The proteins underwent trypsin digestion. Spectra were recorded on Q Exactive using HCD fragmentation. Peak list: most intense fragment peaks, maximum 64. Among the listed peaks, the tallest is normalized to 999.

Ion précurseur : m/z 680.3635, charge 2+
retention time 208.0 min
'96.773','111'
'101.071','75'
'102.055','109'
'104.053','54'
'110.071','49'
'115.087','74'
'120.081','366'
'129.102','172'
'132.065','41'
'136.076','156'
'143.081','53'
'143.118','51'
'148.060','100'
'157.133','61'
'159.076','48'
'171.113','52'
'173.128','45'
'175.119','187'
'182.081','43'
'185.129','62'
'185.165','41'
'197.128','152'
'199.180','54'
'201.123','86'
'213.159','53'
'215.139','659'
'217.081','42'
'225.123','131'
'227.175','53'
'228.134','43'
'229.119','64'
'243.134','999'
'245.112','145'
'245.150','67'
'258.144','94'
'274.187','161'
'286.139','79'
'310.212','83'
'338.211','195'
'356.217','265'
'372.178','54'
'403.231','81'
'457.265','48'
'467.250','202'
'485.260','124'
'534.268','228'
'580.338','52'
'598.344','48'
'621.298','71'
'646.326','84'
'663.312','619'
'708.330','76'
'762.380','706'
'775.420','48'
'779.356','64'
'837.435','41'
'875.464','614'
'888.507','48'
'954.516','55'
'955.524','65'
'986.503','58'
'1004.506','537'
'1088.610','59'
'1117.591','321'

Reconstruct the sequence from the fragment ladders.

Given a precursor m/z of 680.3635 and a charge of 2+, the neutral mass equals 1358.712 Da.

y series, C-terminal residue first, counted from water plus a proton (19.018):
y1 175.119: +156.101 = R
y2 274.187: +99.068 = V
y3 403.231: +129.044 = E
y4 534.268: +131.037 = M
y5 663.312: +129.044 = E
y6 762.380: +99.068 = V
y7 875.464: +113.084 = L/I
y8 1004.506: +129.042 = E
y9 1117.591: +113.085 = L/I
Subtract the last y ion from the whole peptide (MH+): 242.13 = a gap (could be E + L/I, or K + N, in either order)

Start at 1.007 (a proton) and follow the b series from the N-terminus:
b2 243.134: +242.127 = a gap (could be E + L/I, or K + N, in either order)
b3 356.217: +113.083 = L/I
b4 485.260: +129.043 = E
b5 598.344: +113.084 = L/I

Putting the steps together: <gap 242.127>LELVEMEVR. This is not a full sequence. L is written for L/I.

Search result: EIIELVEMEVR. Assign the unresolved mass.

242.127 Da is EI, whose residues add up to 242.127.
The whole peptide comes to 1358.712 Da, against 1358.712 measured.

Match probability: 0.99
Identified fragments: y1 175.12, y2 274.19, y3 403.23, y4 534.27, y5 663.31, y6 762.38, y7 875.46, y8 1004.51, y9 1117.59, b2 243.13, b3 356.22, b4 485.26, b5 598.34, y8-H2O 986.50, b2-H2O 225.12, b3-H2O 338.21, b4-H2O 467.25, b5-H2O 580.34, a1 102.06, a2 215.14, a4 457.27, int. LV-CO 185.17, int. II-CO 199.18, int. VE-CO 201.12, int. LV 213.16, int. II 227.18, int. VE 229.12, imm M 104.05